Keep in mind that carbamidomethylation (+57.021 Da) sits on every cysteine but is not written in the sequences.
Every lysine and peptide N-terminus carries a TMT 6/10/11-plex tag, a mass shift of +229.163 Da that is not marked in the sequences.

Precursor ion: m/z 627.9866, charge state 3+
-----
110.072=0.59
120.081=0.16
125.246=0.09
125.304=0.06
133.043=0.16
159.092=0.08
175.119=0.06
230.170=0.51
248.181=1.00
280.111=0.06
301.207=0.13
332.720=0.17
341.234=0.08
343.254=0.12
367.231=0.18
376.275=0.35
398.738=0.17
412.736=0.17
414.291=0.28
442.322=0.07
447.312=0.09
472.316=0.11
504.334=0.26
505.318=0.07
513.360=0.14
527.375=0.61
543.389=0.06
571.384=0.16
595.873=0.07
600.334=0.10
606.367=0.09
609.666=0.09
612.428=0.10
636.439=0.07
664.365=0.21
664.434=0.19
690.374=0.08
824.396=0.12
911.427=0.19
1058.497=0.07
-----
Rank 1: ALLHCFSCCGAK
Posterior probability: 0.99
Mods: only the fixed ones
Monoisotopic mass: 1880.9465 Da
Precursor mass error: -4.5 ppm
Matched intensity: 59%
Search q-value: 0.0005
Organism: Gadus morhua
Neutral mass: 1880.938 Da
Order taken from the database: none
Assignments: 110.072 -> H immonium; 120.081 -> F immonium; 133.043 -> C(cam) immonium; 230.170 -> cleaved tag; 301.207 -> b1; 332.720 -> b4^2; 376.275 -> y1; 412.736 -> b5^2; 414.291 -> b2; 447.312 -> y2; 504.334 -> y3; 527.375 -> b3; 636.439 -> a4; 664.365 -> y4; 664.434 -> b4; 824.396 -> y5; 911.427 -> y6; 1058.497 -> y7

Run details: The material is from Gadus morhua. Experimental condition: material: liver. Enzyme used for proteolysis: trypsin. Measured on Q Exactive (HCD).